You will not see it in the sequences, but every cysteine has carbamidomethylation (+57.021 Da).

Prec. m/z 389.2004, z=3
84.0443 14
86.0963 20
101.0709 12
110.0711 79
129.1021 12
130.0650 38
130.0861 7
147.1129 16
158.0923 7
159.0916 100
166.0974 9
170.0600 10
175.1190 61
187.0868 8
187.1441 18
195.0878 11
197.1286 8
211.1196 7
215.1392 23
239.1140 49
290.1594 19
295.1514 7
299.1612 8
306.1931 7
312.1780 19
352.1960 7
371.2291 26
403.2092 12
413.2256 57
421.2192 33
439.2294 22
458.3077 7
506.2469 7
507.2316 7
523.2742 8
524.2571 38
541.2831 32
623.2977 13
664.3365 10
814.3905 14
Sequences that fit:
* HTLSWQTHR, probability 0.99
Formula: C51H76N18O14; Share of listed intensity explained: 74%; Cleavages seen: 7 of 8; Taxon: Toxoplasma gondii; Observed mass: 1164.579 Da; Residues whose order the peaks leave open: H1-T2
Fragment annotation:
| m/z | ion |
|---|---|
| 159.0916 | immonium W |
| 110.0711 | immonium H |
| 175.1190 | y1 |
| 413.2256 | y3 |
| 239.1140 | b2 |
| 524.2571 | y4-NH3 |
| 421.2192 | b4-H2O |
| 541.2831 | y4 |
| 215.1392 | internal TL |
| 439.2294 | b4 |
| 86.0963 | immonium L/I |
| 312.1780 | y2 |
| 187.1441 | internal TL-CO |
| 84.0443 | immonium Q-NH3 |
| 814.3905 | y6 |
| 101.0709 | immonium Q |
| 197.1286 | internal TL-H2O |
| 523.2742 | y4-H2O |
| 295.1514 | y2-NH3 |
| 352.1960 | b3 |
| 158.0923 | y1-NH3 |
| 211.1196 | a2 |

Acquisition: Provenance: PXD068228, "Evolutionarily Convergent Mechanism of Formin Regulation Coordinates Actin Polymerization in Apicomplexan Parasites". The sample was prepared from Toxoplasma gondii ME49. Conditions of this sample: strain: ME49; extract: in-gel tryptic digest. Proteins were cut into peptides with trypsin. The instrument in this experiment was Orbitrap Eclipse.